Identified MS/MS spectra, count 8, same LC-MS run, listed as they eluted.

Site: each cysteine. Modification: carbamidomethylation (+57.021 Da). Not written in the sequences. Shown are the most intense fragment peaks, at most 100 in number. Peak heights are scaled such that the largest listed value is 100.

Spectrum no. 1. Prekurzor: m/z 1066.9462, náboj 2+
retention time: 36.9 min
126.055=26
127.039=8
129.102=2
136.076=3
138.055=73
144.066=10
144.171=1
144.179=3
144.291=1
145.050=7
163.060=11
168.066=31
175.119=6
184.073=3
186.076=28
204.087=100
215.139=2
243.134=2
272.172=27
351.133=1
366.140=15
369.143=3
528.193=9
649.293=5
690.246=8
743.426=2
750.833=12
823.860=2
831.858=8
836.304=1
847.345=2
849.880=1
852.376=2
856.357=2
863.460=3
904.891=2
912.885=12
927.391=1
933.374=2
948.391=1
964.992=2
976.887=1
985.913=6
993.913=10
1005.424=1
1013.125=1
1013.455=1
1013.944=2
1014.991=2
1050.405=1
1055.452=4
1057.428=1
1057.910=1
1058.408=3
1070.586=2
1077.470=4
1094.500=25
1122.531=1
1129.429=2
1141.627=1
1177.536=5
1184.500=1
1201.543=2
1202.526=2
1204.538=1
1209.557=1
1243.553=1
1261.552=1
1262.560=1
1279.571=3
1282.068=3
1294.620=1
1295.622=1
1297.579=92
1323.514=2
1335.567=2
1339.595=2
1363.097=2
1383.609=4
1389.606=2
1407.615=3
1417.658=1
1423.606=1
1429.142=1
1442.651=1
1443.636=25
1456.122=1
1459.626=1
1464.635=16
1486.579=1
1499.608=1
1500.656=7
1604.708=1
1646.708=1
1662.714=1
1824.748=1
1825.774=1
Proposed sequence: LEGAACN[Glycan:HexNAc2Hex3Fuc1]MTK [90%]
Calculated mass: 2131.8647 Da | Precursor mass error: +6.1 ppm | Intensity explained: 68% | Bonds covered: 3 of 9 | From protein: Aminopeptidase N-13 (101736877, I3VR84) | Position in protein: 672-681
Annotation:
129.102: y1-H2O
138.055: oxonium HexNAc fragment
144.066: oxonium HexNAc fragment
168.066: oxonium HexNAc-2H2O
186.076: oxonium HexNAc-H2O
204.087: oxonium HexNAc
215.139: a2
243.134: b2
366.140: oxonium HexHexNAc
528.193: oxonium Hex2HexNAc
649.293: Y1^2
750.833: Y2^2
823.860: Y2+Fuc^2
831.858: Y3^2
847.345: b8
852.376: y8
912.885: Y4^2
948.391: b9
993.913: Y5^2
1094.500: Y0
1297.579: Y1
1443.636: Y1+Fuc
1500.656: Y2
1646.708: Y2+Fuc
1662.714: Y3
1824.748: Y4

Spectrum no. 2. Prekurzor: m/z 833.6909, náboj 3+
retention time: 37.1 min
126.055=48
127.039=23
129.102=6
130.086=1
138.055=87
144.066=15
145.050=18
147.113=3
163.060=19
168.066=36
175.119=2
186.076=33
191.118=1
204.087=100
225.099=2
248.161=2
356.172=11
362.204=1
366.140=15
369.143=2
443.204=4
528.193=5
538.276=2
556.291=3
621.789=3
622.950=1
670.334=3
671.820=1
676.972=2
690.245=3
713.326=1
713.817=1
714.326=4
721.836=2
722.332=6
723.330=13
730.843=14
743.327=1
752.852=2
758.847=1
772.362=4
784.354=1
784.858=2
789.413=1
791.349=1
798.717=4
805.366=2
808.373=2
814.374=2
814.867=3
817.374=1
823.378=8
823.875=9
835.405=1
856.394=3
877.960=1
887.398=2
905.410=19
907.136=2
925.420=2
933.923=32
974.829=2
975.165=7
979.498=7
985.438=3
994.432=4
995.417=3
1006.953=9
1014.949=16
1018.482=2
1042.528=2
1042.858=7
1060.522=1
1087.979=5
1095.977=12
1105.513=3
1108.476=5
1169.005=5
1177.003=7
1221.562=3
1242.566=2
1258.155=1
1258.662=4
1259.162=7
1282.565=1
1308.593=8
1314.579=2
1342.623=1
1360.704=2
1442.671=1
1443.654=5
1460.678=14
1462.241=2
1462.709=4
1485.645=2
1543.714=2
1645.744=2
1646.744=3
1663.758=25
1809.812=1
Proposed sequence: FAHSLNGEEN[Glycan:HexNAc2Hex3Fuc1]NTK [90%]
Calculated mass: 2498.0443 Da | Precursor mass error: +2.6 ppm | Intensity explained: 61% | Bonds covered: 10 of 12 | From protein: Carboxylesterase (732947, Q1HQ05) | Position in protein: 545-557
Annotation:
129.102: y1-H2O
130.086: y1-NH3
138.055: oxonium HexNAc fragment
144.066: oxonium HexNAc fragment
147.113: y1
168.066: oxonium HexNAc-2H2O
186.076: oxonium HexNAc-H2O
191.118: a2
204.087: oxonium HexNAc
225.099: internal HS
248.161: y2
356.172: b3
362.204: y3
366.140: oxonium HexHexNAc
443.204: b4
528.193: oxonium Hex2HexNAc
538.276: b5-H2O
556.291: b5
621.789: y11^2
622.950: Y2^3
670.334: b6
676.972: Y3^3
730.843: Y0^2
791.349: y7
856.394: b8
933.923: Y2^2
985.438: b9
1006.953: Y2+Fuc^2
1014.949: Y3^2
1018.482: y9
1095.977: Y4^2
1105.513: y10
1177.003: Y5^2
1242.566: y11
1314.579: b12
1460.678: Y0
1663.758: Y1
1809.812: Y1+Fuc

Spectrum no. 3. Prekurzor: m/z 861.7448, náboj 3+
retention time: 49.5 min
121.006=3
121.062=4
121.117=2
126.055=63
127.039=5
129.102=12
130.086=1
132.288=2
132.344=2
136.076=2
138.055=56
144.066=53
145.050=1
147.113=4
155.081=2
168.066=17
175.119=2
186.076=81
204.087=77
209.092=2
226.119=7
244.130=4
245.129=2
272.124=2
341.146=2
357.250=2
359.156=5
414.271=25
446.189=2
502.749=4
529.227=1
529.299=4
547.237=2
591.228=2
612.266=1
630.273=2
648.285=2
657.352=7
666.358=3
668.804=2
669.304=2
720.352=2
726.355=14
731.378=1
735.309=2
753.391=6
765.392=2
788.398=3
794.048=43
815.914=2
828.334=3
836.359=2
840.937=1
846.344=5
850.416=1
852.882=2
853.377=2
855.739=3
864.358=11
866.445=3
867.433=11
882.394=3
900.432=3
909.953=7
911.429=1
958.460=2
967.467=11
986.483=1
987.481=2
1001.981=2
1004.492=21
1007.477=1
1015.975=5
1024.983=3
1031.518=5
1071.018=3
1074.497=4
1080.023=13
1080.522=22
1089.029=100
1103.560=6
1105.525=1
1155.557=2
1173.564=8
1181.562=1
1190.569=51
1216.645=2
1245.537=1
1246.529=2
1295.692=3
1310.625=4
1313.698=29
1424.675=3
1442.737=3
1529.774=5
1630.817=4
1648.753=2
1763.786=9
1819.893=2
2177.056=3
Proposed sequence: DKDSTTSEPLVHNSHDGPLK with O-linked sugar of composition HexNAc2 (+406.159 Da); the site is not settled [90%]
Annotation:
129.102: y1-H2O
130.086: y1-NH3
138.055: oxonium HexNAc fragment
144.066: oxonium HexNAc fragment
147.113: y1
155.081: internal GP
168.066: oxonium HexNAc-2H2O
186.076: oxonium HexNAc-H2O
204.087: oxonium HexNAc
226.119: b2-H2O
244.130: b2
341.146: b3-H2O
357.250: y3
359.156: b3
414.271: y4
446.189: b4
502.749: y9^2
529.227: b5-H2O
529.299: y5
547.237: b5
630.273: b6-H2O
648.285: b6
657.352: y12^2
666.358: y6
726.355: Y0^3
735.309: b7
753.391: y7
765.392: y14^2
794.048: Y1^3
815.914: y15^2
836.359: a8
846.344: b8-H2O
864.358: b8
866.445: y16^2
867.433: y8
882.394: b16^2
909.953: y17^2
958.460: y18-H2O^2
967.467: y18^2
986.483: y9-H2O
987.481: y9-H2O iso1
1004.492: y9
1015.975: b19^2
1031.518: y19^2
1074.497: b10
1089.029: Y0^2
1103.560: y10
1155.557: b11-H2O
1173.564: b11
1190.569: Y1^2
1216.645: y11
1295.692: y12-H2O
1310.625: b12
1313.698: y12
1424.675: b13
1442.737: y13
1529.774: y14
1630.817: y15
1648.753: b15
1763.786: b16
2177.056: Y0

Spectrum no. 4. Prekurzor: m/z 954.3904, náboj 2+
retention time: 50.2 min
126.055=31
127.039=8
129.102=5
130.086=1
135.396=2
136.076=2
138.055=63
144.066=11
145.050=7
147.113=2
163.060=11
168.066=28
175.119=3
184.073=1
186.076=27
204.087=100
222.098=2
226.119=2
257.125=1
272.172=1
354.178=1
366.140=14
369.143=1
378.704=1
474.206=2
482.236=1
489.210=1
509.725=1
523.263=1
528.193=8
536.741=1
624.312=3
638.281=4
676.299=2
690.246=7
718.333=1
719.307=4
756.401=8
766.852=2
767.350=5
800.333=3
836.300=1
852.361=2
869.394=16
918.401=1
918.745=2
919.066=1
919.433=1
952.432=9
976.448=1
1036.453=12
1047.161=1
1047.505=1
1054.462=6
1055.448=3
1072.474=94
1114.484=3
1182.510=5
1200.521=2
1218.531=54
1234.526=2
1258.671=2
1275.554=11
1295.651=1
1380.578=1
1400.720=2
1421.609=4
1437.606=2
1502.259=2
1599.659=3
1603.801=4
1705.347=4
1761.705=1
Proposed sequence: N[Glycan:HexNAc2Hex3Fuc1]MTSNFR [90%]
Calculated mass: 1906.7613 Da | Precursor mass error: +2.6 ppm | Intensity explained: 72% | Bonds covered: 3 of 6 | From protein: Integrin beta (100313947, D1MBK3) | Position in protein: 204-210
Annotation:
138.055: oxonium HexNAc fragment
144.066: oxonium HexNAc fragment
168.066: oxonium HexNAc-2H2O
175.119: y1
186.076: oxonium HexNAc-H2O
204.087: oxonium HexNAc
366.140: oxonium HexHexNAc
523.263: y4
528.193: oxonium Hex2HexNAc
536.741: Y1^2
624.312: y5
638.281: Y2^2
719.307: Y3^2
800.333: Y4^2
869.394: Y0
1072.474: Y1
1218.531: Y1+Fuc
1275.554: Y2
1421.609: Y2+Fuc
1437.606: Y3
1599.659: Y4
1761.705: Y5

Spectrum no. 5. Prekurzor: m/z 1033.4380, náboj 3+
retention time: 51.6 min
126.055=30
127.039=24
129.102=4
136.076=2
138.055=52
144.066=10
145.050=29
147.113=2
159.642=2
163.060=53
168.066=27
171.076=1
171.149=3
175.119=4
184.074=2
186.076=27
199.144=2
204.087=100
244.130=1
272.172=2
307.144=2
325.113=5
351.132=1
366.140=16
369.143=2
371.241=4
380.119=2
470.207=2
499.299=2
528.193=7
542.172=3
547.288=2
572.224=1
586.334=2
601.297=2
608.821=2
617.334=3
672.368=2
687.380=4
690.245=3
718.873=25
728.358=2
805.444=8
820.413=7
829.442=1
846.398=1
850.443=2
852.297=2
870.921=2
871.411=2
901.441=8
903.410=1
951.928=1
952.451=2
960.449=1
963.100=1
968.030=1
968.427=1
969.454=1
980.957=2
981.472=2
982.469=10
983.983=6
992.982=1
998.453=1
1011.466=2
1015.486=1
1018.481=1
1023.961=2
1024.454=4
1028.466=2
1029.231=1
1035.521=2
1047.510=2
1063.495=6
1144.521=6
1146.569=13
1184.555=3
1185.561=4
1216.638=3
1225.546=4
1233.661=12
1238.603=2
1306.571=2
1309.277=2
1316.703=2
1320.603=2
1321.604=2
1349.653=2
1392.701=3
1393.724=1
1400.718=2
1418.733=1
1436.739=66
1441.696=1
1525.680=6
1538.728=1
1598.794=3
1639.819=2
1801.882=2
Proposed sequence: VVAN[Glycan:HexNAc2Hex9]YTSGAPVR [90%]
Calculated mass: 3097.2855 Da | Precursor mass error: +2.2 ppm | Intensity explained: 58% | Bonds covered: 7 of 11 | From protein: CD109 antigen (A0A8R2M5Y3) | Position in protein: 349-360
Annotation:
136.076: Y immonium
138.055: oxonium HexNAc fragment
144.066: oxonium HexNAc fragment
168.066: oxonium HexNAc-2H2O
171.149: a2
175.119: y1
186.076: oxonium HexNAc-H2O
199.144: b2
204.087: oxonium HexNAc
366.140: oxonium HexHexNAc
371.241: y3
499.299: y5
528.193: oxonium Hex2HexNAc
547.288: b5
586.334: y6
601.297: Y3^3
617.334: Y0^2
687.380: y7
718.873: Y1^2
820.413: Y2^2
846.398: b9-NH3
850.443: y8
901.441: Y3^2
982.469: Y4^2
1035.521: y10
1063.495: Y5^2
1233.661: Y0
1436.739: Y1
1639.819: Y2
1801.882: Y3

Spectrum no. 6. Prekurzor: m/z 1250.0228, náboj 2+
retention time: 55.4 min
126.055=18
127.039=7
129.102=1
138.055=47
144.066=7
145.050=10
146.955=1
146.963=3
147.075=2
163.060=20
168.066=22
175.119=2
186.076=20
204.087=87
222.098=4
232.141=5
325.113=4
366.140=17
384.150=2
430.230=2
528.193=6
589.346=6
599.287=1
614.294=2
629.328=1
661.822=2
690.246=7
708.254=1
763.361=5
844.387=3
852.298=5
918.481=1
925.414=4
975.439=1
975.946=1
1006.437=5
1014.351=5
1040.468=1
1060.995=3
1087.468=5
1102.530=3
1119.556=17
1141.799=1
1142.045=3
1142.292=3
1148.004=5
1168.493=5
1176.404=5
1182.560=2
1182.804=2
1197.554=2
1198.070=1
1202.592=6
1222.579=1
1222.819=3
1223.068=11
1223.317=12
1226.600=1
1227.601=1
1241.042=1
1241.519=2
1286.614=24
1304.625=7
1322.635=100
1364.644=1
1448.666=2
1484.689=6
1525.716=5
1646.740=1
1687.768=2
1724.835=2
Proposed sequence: N[Glycan:HexNAc2Hex6]SSNQPFIGR isolated at M+1 [90%]
Calculated mass: 2497.0226 Da | Intensity explained: 62% | Bonds covered: 4 of 9 | From protein: Uncharacterized protein (A0A8R2C9N6) | Position in protein: 635-644
Annotation:
138.055: oxonium HexNAc fragment
144.066: oxonium HexNAc fragment
168.066: oxonium HexNAc-2H2O
175.119: y1
186.076: oxonium HexNAc-H2O
204.087: oxonium HexNAc
232.141: y2
366.140: oxonium HexHexNAc
528.193: oxonium Hex2HexNAc
589.346: y5
661.822: Y1^2
763.361: Y2^2
844.387: Y3^2
918.481: y8
925.414: Y4^2
1006.437: Y5^2
1119.556: Y0
1322.635: Y1
1525.716: Y2
1687.768: Y3

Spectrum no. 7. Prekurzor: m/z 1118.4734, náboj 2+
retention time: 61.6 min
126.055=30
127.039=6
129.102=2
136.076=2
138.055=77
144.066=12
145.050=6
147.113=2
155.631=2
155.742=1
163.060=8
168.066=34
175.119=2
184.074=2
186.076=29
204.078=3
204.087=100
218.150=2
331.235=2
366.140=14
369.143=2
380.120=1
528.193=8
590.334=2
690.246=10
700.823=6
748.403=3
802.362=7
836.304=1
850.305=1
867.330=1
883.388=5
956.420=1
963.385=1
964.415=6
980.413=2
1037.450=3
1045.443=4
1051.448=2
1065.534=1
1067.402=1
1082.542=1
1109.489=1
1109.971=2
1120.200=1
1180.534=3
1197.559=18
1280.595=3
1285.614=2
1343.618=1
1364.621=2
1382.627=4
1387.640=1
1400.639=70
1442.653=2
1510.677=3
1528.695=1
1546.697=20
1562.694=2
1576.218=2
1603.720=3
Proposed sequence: DGYN[Glycan:HexNAc2Hex3Fuc1]GTCVLAK [90%]
Calculated mass: 2234.9247 Da | Precursor mass error: +3.4 ppm | Intensity explained: 80% | Bonds covered: 5 of 10 | From protein: Serine protease snake-like (A0A8R2R027) | Position in protein: 31-41
Annotation:
129.102: y1-H2O
136.076: Y immonium
138.055: oxonium HexNAc fragment
144.066: oxonium HexNAc fragment
147.113: y1
168.066: oxonium HexNAc-2H2O
186.076: oxonium HexNAc-H2O
204.087: oxonium HexNAc
218.150: y2
331.235: y3
366.140: oxonium HexHexNAc
528.193: oxonium Hex2HexNAc
590.334: y5
700.823: Y1^2
748.403: y7
802.362: Y2^2
850.305: b8-NH3
867.330: b8
883.388: Y3^2
963.385: b9-NH3
964.415: Y4^2
980.413: b9
1045.443: Y5^2
1051.448: b10
1197.559: Y0
1400.639: Y1
1546.697: Y1+Fuc
1603.720: Y2

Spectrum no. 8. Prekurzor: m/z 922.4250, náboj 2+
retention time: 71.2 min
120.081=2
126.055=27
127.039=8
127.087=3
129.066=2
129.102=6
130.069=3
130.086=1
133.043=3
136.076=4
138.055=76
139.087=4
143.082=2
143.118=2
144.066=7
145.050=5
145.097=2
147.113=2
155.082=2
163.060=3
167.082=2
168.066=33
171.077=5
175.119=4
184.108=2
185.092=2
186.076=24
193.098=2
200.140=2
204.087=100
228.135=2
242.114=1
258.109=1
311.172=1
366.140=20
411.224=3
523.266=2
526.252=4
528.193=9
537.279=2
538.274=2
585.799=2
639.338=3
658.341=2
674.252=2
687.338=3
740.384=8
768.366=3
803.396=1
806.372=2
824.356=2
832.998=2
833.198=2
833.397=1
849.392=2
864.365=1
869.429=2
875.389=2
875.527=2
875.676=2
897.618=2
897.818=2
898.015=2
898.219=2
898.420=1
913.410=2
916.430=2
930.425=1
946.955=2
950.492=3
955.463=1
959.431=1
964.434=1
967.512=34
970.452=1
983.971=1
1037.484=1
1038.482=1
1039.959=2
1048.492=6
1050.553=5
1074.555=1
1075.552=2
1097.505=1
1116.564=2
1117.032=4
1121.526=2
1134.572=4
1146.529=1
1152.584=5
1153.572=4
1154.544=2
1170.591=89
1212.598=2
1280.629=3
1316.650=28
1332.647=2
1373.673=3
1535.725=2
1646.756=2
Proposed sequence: N[Glycan:HexNAc2Hex2Fuc1]ITIDTYK [90%]
Calculated mass: 1842.8245 Da | Precursor mass error: +5.9 ppm | Intensity explained: 72% | Bonds covered: 6 of 7
Annotation:
129.102: y1-H2O
130.086: y1-NH3
136.076: Y immonium
138.055: oxonium HexNAc fragment
144.066: oxonium HexNAc fragment
147.113: y1
168.066: oxonium HexNAc-2H2O
186.076: oxonium HexNAc-H2O
200.140: a2
204.087: oxonium HexNAc
228.135: b2
311.172: b3-H2O
366.140: oxonium HexHexNAc
411.224: y3
526.252: y4
528.193: oxonium Hex2HexNAc
585.799: Y1^2
639.338: y5
658.341: b6
687.338: Y2^2
740.384: y6
768.366: Y3^2
803.396: b7-H2O
849.392: Y4^2
967.512: Y0
1170.591: Y1
1316.650: Y1+Fuc
1373.673: Y2
1535.725: Y3

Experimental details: The sample under study is from Bombyx mori. The study characterises the N-glycome and N-glycoproteome of the silkworm Bombyx mori larvae and pupae, including virus-susceptible and virus-resistant strains, and finds glucuronylated and phosphorylcholine-modified glycans. The deposited run is a HILIC-enriched tryptic glycopeptide sample used to identify which proteins carry these glycans. Sample details: extract: HILIC glycopeptide enrichment, trypsin in-solution digest. The digest was prepared with trypsin. How were the spectra acquired? On Q Exactive HF, using HCD.